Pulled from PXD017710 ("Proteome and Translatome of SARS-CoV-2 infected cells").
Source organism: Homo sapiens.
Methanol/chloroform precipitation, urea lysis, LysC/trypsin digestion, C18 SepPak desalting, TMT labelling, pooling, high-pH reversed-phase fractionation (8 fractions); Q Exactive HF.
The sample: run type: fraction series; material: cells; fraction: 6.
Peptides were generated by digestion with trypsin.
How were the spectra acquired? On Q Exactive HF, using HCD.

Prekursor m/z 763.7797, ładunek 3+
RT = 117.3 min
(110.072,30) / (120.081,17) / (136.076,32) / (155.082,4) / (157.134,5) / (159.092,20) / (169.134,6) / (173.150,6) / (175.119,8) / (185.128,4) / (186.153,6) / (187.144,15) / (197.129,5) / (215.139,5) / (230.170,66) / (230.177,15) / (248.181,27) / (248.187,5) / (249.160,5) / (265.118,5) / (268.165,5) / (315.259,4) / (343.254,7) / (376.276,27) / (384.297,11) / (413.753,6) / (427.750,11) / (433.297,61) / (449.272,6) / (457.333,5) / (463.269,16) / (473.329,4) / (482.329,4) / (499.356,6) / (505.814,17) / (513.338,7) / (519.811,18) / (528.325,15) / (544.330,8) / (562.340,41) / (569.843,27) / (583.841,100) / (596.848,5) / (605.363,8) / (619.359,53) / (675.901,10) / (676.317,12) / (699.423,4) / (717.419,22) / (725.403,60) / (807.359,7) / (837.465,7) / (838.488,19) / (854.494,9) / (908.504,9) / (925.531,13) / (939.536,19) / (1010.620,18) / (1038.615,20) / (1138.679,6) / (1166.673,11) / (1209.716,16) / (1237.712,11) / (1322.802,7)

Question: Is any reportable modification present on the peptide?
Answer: Reportable modification: yes; a TMT 6/10/11-plex tag on the N-terminus and a TMT 6/10/11-plex tag on K16.

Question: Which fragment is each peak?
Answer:
y1: 376.28
y2: 433.30
y3: 562.34
y4: 725.40
y5: 838.49
y6: 939.54
b1: 343.25
b2: 499.36
b5: 854.49
b5++: 427.75
b6: 925.53
b6++: 463.27
b7: 1038.62
b7++: 519.81
b8: 1166.67
b8++: 583.84
b9: 1237.71
b9++: 619.36
b10++: 675.90
y3-H2O: 544.33
b2-NH3: 482.33
b5-NH3: 837.47
b6-NH3: 908.50
b11-H2O++: 717.42
a1: 315.26
a7: 1010.62
a8: 1138.68
a9: 1209.72
int(AL-CO): 157.13
int(AL): 185.13
int(LT-CO): 187.14
int(LT-H2O): 197.13
int(LT): 215.14
immonium Y: 136.08
whole tag: 230.17

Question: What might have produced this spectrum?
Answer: [TMT6plex]-LRPEEALQALTIYEGK[TMT6plex]
Chance of being right: 0.99
Alternative assignments: nothing close